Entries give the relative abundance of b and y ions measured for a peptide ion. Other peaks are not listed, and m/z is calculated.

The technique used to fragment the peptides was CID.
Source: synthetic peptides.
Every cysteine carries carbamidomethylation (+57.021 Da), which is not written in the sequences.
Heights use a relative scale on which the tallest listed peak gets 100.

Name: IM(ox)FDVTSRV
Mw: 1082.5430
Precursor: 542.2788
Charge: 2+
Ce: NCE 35
mass_to_charge: [970.466, 966.471, 823.431, 810.370, 723.338, 676.362, 622.291, 561.336, 523.222, 485.737, 483.739, 462.267, 412.219, 408.195, 361.219, 281.171, 274.187, 261.127]
height: [2.7, 2.5, 100.0, 0.4, 2.1, 17.0, 8.8, 9.8, 5.8, 16.5, 41.6, 21.7, 1.2, 9.5, 6.3, 4.7, 4.7, 21.2]
ann: ["y8+", "b8+", "y7+", "b7+", "b6+", "y6+", "b5+", "y5+", "b4+", "y8++", "b8++", "y4+", "y7++", "b3+", "y3+", "y5++", "y2+", "b2+"]

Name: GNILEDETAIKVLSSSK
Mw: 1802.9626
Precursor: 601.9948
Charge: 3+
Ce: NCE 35
mass_to_charge: [1184.616, 1056.521, 1033.625, 943.437, 873.978, 872.400, 861.540, 829.436, 816.956, 771.352, 760.414, 748.456, 742.404, 703.872, 698.888, 642.346, 642.309, 639.351, 620.361, 592.812, 581.838, 527.282, 521.293, 517.316, 466.792, 431.274, 408.209, 398.240, 374.732, 321.177, 285.156, 172.072]
height: [0.1, 0.6, 0.1, 0.1, 0.3, 0.2, 0.1, 0.6, 26.2, 0.3, 100.0, 0.4, 0.6, 66.3, 0.3, 0.7, 0.7, 11.5, 1.3, 2.6, 1.6, 2.1, 1.0, 1.0, 1.1, 1.0, 0.5, 5.6, 0.3, 0.4, 11.4, 1.8]
ann: ["b11+", "b10+", "y10+", "b9+", "y16++", "b8+", "y8+", "b16++", "y15++", "b7+", "y14++", "y7+", "b14++", "y13++", "b13++", "b12++", "b6+", "y12++", "y6+", "b11++", "y11++", "b5+", "y5+", "y10++", "y9++", "y8++", "y4+", "b4+", "y7++", "y3+", "b3+", "b2+"]

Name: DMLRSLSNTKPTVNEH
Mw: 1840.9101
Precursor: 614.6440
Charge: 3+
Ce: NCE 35
mass_to_charge: [1557.805, 1443.762, 1344.694, 1326.665, 1243.646, 1239.633, 1146.594, 1126.549, 1039.517, 1018.499, 925.474, 917.451, 843.928, 824.426, 803.408, 798.429, 779.406, 741.887, 722.385, 716.376, 696.331, 672.851, 663.836, 622.327, 620.320, 603.292, 599.278, 573.800, 563.778, 520.262, 516.260, 509.753, 498.231, 463.241, 459.229, 412.717, 402.208, 399.162, 360.159, 348.669, 302.150, 300.143, 285.119, 247.075, 200.085]
height: [0.1, 0.1, 0.1, 0.1, 0.1, 0.2, 6.2, 0.4, 0.4, 34.6, 1.1, 16.5, 14.5, 3.3, 11.0, 4.4, 3.4, 2.4, 3.7, 15.9, 100.0, 2.9, 2.3, 2.4, 3.4, 12.7, 14.1, 6.0, 2.6, 2.4, 7.4, 4.6, 5.3, 1.6, 1.9, 3.8, 0.8, 4.8, 1.1, 6.4, 0.5, 1.3, 2.1, 1.9, 0.3]
ann: ["b14+", "b13+", "b12+", "y12+", "b11+", "y11+", "b10+", "y10+", "y9+", "b9+", "y8+", "b8+", "b15++", "y7+", "b7+", "y14++", "b14++", "y13++", "b13++", "b6+", "y6+", "b12++", "y12++", "b11++", "y11++", "b5+", "y5+", "b10++", "y10++", "y9++", "b4+", "b9++", "y4+", "y8++", "b8++", "y7++", "b7++", "y3+", "b3+", "y6++", "b5++", "y5++", "y2+", "b2+", "y3++"]

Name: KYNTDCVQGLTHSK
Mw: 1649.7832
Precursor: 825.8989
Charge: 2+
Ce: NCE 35
mass_to_charge: [1522.695, 1504.685, 1417.653, 1359.632, 1280.594, 1245.589, 1179.546, 1144.542, 1066.462, 1029.515, 1009.441, 881.382, 869.484, 782.314, 770.416, 761.851, 752.846, 709.330, 680.320, 642.357, 623.298, 622.283, 590.277, 585.336, 515.261, 507.256, 505.224, 472.251, 441.195, 435.246, 406.208, 371.204, 292.166, 234.145]
height: [9.8, 3.3, 9.6, 34.1, 33.1, 23.4, 33.7, 31.0, 5.6, 97.7, 18.8, 29.8, 19.9, 21.8, 32.6, 100.0, 55.4, 30.7, 28.4, 61.3, 35.5, 73.3, 4.2, 8.9, 6.3, 6.2, 1.5, 35.7, 2.3, 0.4, 3.2, 19.7, 5.4, 1.4]
ann: ["y13+", "b13+", "b12+", "y12+", "b11+", "y11+", "b10+", "y10+", "b9+", "y9+", "b8+", "b7+", "y8+", "b6+", "y7+", "y13++", "b13++", "b12++", "y12++", "y6+", "y11++", "b5+", "b10++", "y5+", "y9++", "b4+", "b8++", "y4+", "b7++", "y8++", "b3+", "y3+", "b2+", "y2+"]

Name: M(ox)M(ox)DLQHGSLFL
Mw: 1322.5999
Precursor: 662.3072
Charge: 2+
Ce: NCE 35
mass_to_charge: [1192.513, 1176.572, 1045.444, 1029.536, 932.360, 914.509, 845.328, 801.425, 788.307, 673.367, 651.248, 596.760, 588.790, 536.308, 523.226, 523.189, 479.286, 466.684, 457.758, 423.168, 410.105, 401.216, 392.254, 337.187, 295.078, 279.170]
height: [2.1, 0.4, 35.4, 6.0, 10.4, 3.9, 1.9, 1.9, 4.8, 5.4, 4.1, 100.0, 10.5, 1.9, 44.1, 44.1, 0.4, 6.8, 3.4, 0.8, 3.2, 0.1, 2.6, 0.1, 2.9, 22.2]
ann: ["b10+", "y10+", "b9+", "y9+", "b8+", "y8+", "b7+", "y7+", "b6+", "y6+", "b5+", "b10++", "y10++", "y5+", "b9++", "b4+", "y4+", "b8++", "y8++", "b7++", "b3+", "y7++", "y3+", "y6++", "b2+", "y2+"]

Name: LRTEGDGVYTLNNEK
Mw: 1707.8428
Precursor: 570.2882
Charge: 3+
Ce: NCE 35
mass_to_charge: [1338.617, 1092.532, 1037.526, 991.484, 980.505, 881.436, 828.421, 798.387, 729.353, 720.336, 718.373, 672.331, 669.812, 660.333, 617.325, 605.291, 603.312, 557.304, 546.770, 519.267, 504.241, 500.283, 496.246, 490.756, 441.222, 414.714, 390.198, 371.240, 365.180, 359.690, 309.166, 276.155, 270.192, 186.124]
height: [0.1, 0.7, 0.1, 4.4, 0.3, 45.7, 59.1, 0.6, 12.3, 2.5, 40.2, 5.5, 0.2, 6.0, 29.0, 1.1, 15.1, 0.9, 38.1, 0.8, 32.1, 2.6, 27.4, 1.3, 100.0, 52.9, 4.7, 1.0, 2.4, 11.0, 1.0, 1.4, 0.5, 0.1]
ann: ["y12+", "b10+", "y9+", "b9+", "y8+", "y7+", "b8+", "y14++", "b7+", "y13++", "y6+", "b6+", "y12++", "b12++", "y5+", "y11++", "b11++", "b5+", "b10++", "y9++", "y4+", "b4+", "b9++", "y8++", "y7++", "b8++", "y3+", "b3+", "b7++", "y6++", "y5++", "y2+", "b2+", "b3++"]

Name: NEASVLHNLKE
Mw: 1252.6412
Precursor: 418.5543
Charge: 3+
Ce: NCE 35
mass_to_charge: [978.500, 939.526, 865.416, 852.494, 753.425, 640.341, 614.314, 570.306, 553.801, 505.785, 503.282, 489.754, 470.267, 433.212, 426.751, 402.162, 389.239, 377.216, 376.190, 320.674, 315.130, 276.155, 252.145, 244.093, 195.123, 148.060]
height: [0.3, 0.1, 0.1, 0.1, 0.8, 1.5, 0.1, 11.5, 2.5, 100.0, 2.8, 0.2, 20.9, 1.2, 5.7, 1.1, 0.8, 13.3, 1.4, 3.1, 2.6, 0.8, 0.5, 14.3, 0.1, 1.5]
ann: ["b9+", "y8+", "b8+", "y7+", "y6+", "y5+", "b6+", "y10++", "b10++", "y9++", "y4+", "b9++", "y8++", "b8++", "y7++", "b4+", "y3+", "y6++", "b7++", "y5++", "b3+", "y2+", "y4++", "b2+", "y3++", "y1+"]

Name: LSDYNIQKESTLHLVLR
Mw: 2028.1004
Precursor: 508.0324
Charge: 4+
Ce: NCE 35
mass_to_charge: [1279.616, 1195.716, 1091.537, 1067.621, 962.494, 958.515, 938.578, 871.460, 857.486, 851.546, 834.399, 775.954, 765.383, 718.933, 706.341, 696.854, 662.391, 637.414, 619.004, 598.362, 593.257, 589.788, 581.309, 548.286, 546.272, 534.314, 517.639, 500.355, 481.751, 479.624, 479.214, 469.793, 426.277, 399.243, 387.271, 319.211, 316.150, 313.531, 288.203, 250.838, 213.143, 201.123, 175.119]
height: [2.9, 0.3, 0.4, 1.8, 0.8, 0.2, 2.5, 4.9, 5.1, 1.8, 6.2, 19.9, 20.1, 29.6, 13.9, 10.7, 45.5, 61.7, 18.8, 74.8, 74.8, 18.0, 12.1, 15.6, 12.5, 24.5, 37.5, 72.3, 29.0, 40.3, 15.0, 49.6, 27.7, 24.7, 38.5, 44.5, 9.2, 3.8, 6.1, 10.2, 7.0, 100.0, 14.7]
ann: ["b11+", "y10+", "b9+", "y9+", "b8+", "y16++", "y8+", "b15++", "y14++", "y7+", "b7+", "y13++", "b13++", "y12++", "b6+", "b12++", "y11++", "y5+", "b16+++", "y10++", "b5+", "b10++", "b15+++", "b14+++", "b9++", "y9++", "y13+++", "y4+", "b8++", "y12+++", "b4+", "y8++", "y7++", "y10+++", "y3+", "y5++", "b3+", "y8+++", "y2+", "y6+++", "y5+++", "b2+", "y1+"]

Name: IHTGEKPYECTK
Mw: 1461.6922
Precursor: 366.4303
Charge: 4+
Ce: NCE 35
mass_to_charge: [926.473, 797.350, 700.297, 666.357, 608.277, 606.782, 556.258, 538.262, 537.234, 528.261, 527.747, 463.740, 463.226, 450.543, 439.536, 409.219, 408.191, 405.854, 404.857, 399.179, 382.208, 371.174, 352.510, 333.682, 309.496, 309.153, 269.635, 269.121, 251.150, 248.160, 205.113, 204.599, 176.603, 147.113, 126.079, 124.584]
height: [0.2, 0.6, 0.3, 1.0, 1.5, 0.4, 6.7, 20.9, 22.7, 38.6, 8.7, 79.3, 10.7, 89.0, 5.1, 51.8, 100.0, 10.5, 14.2, 16.3, 2.4, 1.8, 75.6, 6.0, 5.9, 5.9, 15.7, 15.7, 19.2, 24.2, 5.4, 6.0, 0.5, 7.2, 0.3, 0.2]
ann: ["b8+", "y6+", "y5+", "b6+", "b10++", "y10++", "y9++", "b5+", "y4+", "b9++", "y8++", "b8++", "y7++", "y11+++", "b11+++", "b4+", "y3+", "b10+++", "y10+++", "y6++", "b7++", "y9+++", "b9+++", "b6++", "b8+++", "y7+++", "b5++", "y4++", "b2+", "y2+", "b4++", "y3++", "b3++", "y1+", "b2++", "y2++"]

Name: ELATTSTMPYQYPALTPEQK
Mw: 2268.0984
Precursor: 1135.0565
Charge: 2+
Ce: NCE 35
mass_to_charge: [1994.942, 1955.942, 1854.894, 1768.846, 1753.847, 1667.799, 1666.815, 1565.767, 1554.714, 1483.677, 1434.726, 1386.625, 1337.674, 1223.561, 1174.610, 1095.503, 1070.535, 1046.552, 1013.993, 978.475, 932.439, 883.488, 877.427, 835.387, 786.436, 783.387, 717.867, 715.398, 704.346, 669.340, 603.298, 602.314, 516.266, 501.267, 415.219, 404.214]
height: [0.7, 0.3, 1.1, 8.6, 4.9, 12.2, 4.6, 12.8, 2.2, 0.4, 100.0, 8.1, 2.8, 2.7, 4.2, 3.2, 0.7, 23.1, 1.1, 3.5, 0.7, 45.6, 1.0, 8.7, 2.1, 2.7, 1.2, 3.7, 2.5, 2.5, 8.2, 22.7, 0.9, 30.3, 0.5, 0.7]
ann: ["b18+", "y17+", "y16+", "b16+", "y15+", "b15+", "y14+", "y13+", "b14+", "b13+", "y12+", "b12+", "y11+", "b11+", "y10+", "b10+", "y19++", "y9+", "y18++", "y17++", "b9+", "y8+", "y15++", "b8+", "y7+", "y13++", "y12++", "y6+", "b7+", "y11++", "b6+", "y5+", "b5+", "y4+", "b4+", "y3+"]

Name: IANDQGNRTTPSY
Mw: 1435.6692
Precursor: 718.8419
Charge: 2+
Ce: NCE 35
mass_to_charge: [1255.603, 1252.555, 1138.512, 1071.518, 1023.485, 970.470, 895.427, 869.422, 838.405, 724.362, 662.300, 628.305, 626.781, 584.789, 568.261, 542.257, 536.263, 512.246, 467.214, 435.215, 414.198, 366.166, 299.171, 269.113]
height: [0.2, 1.8, 2.6, 100.0, 4.3, 7.0, 8.2, 6.7, 2.4, 0.7, 3.0, 13.6, 6.2, 0.3, 1.6, 1.7, 1.9, 0.2, 5.0, 0.1, 3.0, 53.6, 0.7, 3.4]
ann: ["b12+", "y11+", "y10+", "b10+", "y9+", "b9+", "y8+", "b8+", "y7+", "y6+", "y12++", "b12++", "y11++", "b11++", "y5+", "b5+", "b10++", "y9++", "y4+", "b8++", "b4+", "y3+", "b3+", "y2+"]